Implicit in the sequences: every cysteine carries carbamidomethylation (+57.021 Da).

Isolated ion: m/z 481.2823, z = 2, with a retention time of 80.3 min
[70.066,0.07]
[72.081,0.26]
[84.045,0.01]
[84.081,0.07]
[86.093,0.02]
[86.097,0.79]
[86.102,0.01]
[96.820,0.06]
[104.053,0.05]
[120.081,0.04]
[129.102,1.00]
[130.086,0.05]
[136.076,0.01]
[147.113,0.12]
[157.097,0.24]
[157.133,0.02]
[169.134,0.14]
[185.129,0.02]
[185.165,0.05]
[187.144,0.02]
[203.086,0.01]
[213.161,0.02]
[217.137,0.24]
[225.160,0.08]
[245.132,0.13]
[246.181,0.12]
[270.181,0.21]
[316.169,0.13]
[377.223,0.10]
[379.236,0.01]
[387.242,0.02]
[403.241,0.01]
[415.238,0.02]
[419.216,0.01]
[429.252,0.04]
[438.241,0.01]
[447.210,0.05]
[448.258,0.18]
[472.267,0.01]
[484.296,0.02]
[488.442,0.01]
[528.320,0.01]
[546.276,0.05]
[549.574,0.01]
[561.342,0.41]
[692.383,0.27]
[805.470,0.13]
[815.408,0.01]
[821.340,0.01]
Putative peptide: GVLMIAMVK, very high, 99%
Modifications: none; Theoretical neutral mass: 960.5500 Da; Precursor mass error: +0.0 ppm; Intensity explained: 88%; Protein: Ketol-acid reductoisomerase (NADP(+)) (ilvC, P58256); Protein's organism: Escherichia coli; Neutral mass: 960.550 Da; Stretches of unproven order: G1-V2
Annotation:
129.10  a2
86.10  immonium L/I
561.34  y5
692.38  y6
72.08  immonium V
217.14  internal-LM-CO
157.10  b2
270.18  b3
448.26  y4
805.47  y7
245.13  internal-LM
316.17  internal-MIA
246.18  y2
147.11  y1
377.22  y3
84.08  immonium K-NH3
185.17  internal-VL-CO
130.09  y1-NH3
104.05  immonium M
447.21  internal-MIAM
429.25  internal-LMIA
415.24  internal-IAMV
213.16  internal-VL
185.13  internal-IA
157.13  internal-IA-CO
403.24  y7 2+
203.09  internal-AM

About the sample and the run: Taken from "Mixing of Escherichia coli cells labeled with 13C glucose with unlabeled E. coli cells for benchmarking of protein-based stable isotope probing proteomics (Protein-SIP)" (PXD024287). The sample was prepared from Escherichia coli. Recorded for this sample: strain: K-12; material: cell pellet; medium: M9 minimal medium with glucose. The proteins underwent trypsin digestion. Spectra were recorded on Q Exactive Plus using HCD fragmentation.